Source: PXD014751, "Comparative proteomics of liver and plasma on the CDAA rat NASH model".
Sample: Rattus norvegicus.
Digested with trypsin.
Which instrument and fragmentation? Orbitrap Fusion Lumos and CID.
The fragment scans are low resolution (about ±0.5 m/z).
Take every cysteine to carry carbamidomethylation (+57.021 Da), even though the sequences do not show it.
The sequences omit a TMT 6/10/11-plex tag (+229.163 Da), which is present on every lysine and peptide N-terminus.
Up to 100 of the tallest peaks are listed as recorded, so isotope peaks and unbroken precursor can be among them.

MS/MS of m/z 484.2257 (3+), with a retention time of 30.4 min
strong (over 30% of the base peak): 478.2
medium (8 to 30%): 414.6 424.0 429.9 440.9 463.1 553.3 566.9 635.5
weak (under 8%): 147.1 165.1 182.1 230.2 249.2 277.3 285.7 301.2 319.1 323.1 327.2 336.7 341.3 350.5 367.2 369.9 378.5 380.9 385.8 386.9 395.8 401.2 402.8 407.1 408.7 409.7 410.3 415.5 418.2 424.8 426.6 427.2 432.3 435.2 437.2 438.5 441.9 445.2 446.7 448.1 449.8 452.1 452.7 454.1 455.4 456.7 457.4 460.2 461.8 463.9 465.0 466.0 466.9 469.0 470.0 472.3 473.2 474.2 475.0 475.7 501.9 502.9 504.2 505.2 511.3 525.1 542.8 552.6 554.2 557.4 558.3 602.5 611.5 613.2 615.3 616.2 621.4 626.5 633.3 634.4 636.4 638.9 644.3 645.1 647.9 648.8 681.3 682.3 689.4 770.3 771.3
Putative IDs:
  HGEQHEGQHY | confident
Modifications: only the fixed ones
Chemical formula: C59[13C]4H88N19[15N]O20
Bonds covered: 6 of 9
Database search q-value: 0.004
From protein: Small ribosomal subunit protein mS29 (Dap3, A0A0G2K264)
Taxon: Rattus norvegicus
Measured neutral mass: 1449.655 Da
Specificity: one end was not made by the enzyme
Peaks accounted for:
m/z 319.1: y2+
m/z 504.2: y4+
m/z 633.3: y5+
m/z 385.8: y6++
m/z 449.8: y7++
m/z 553.3: b3+
m/z 681.3: b4+
m/z 341.3: b4++
m/z 409.7: b5++
m/z 474.2: b6++
m/z 566.9: b8++
m/z 635.5: b9++
m/z 424.0: b9+++
m/z 615.3: y5-H2O+
m/z 440.9: y7-H2O++
m/z 478.2: parent-H2O+++
m/z 505.2: y4+ isotope
m/z 554.2: b3+ isotope
m/z 616.2: y5-H2O+ isotope
m/z 634.4: y5+ isotope
m/z 682.3: b4+ isotope